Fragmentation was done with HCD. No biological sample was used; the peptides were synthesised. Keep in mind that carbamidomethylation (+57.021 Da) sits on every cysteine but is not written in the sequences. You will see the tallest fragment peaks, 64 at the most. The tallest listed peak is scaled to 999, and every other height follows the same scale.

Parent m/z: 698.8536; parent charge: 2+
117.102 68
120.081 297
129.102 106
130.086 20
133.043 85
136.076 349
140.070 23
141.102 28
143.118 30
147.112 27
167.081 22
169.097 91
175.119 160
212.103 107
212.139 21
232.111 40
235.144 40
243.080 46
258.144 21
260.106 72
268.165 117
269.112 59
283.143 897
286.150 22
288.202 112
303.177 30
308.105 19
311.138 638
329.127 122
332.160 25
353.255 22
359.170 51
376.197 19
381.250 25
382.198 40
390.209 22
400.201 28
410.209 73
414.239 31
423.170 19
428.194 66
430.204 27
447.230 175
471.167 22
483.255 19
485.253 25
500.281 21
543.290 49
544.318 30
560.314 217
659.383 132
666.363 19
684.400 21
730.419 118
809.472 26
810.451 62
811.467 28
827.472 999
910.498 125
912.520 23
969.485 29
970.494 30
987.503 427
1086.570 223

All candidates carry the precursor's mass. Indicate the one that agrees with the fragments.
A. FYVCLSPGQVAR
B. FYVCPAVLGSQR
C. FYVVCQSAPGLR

Chosen: B (FYVCPAVLGSQR). In terms of matched b and y ions, the counts are 7 for A, 13 for B and 6 for C.

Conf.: 99%
Interpreted peaks:
m/z 120.081: immonium F
m/z 133.043: immonium C(cam)
m/z 136.076: immonium Y
m/z 141.102: int(PA-CO)
m/z 169.097: int(PA)
m/z 175.119: y1
m/z 232.111: int(VC-CO)
m/z 258.144: int(LGS)
m/z 260.106: int(VC)
m/z 268.165: int(PAV)
m/z 283.143: a2
m/z 286.150: y2-NH3
m/z 303.177: y2
m/z 311.138: b2
m/z 329.127: int(CPA)
m/z 381.250: int(PAVL)
m/z 390.209: y3
m/z 410.209: b3
m/z 414.239: y8++
m/z 423.170: int(YVC)
m/z 428.194: int(VCPA)
m/z 430.204: y4-NH3
m/z 447.230: y4
m/z 485.253: y9-H2O++
m/z 543.290: y5-NH3
m/z 560.314: y5
m/z 659.383: y6
m/z 730.419: y7
m/z 810.451: y8-NH3
m/z 827.472: y8
m/z 969.485: y9-H2O
m/z 970.494: y9-H2O iso1
m/z 987.503: y9
m/z 1086.570: y10